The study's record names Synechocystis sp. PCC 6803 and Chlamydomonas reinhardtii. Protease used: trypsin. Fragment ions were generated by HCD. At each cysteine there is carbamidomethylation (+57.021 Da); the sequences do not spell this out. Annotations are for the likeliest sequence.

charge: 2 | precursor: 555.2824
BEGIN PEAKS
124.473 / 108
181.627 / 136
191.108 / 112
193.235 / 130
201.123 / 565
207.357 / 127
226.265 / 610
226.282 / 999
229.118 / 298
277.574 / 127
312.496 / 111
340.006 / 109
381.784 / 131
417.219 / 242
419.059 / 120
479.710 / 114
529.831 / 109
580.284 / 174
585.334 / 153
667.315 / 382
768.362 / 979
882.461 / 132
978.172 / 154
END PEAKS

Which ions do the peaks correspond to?
201.123 a2
229.118 b2
417.219 y5
580.284 y6
667.315 y7
768.362 y8

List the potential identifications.
DLITSYGAGGR
Probability: 99%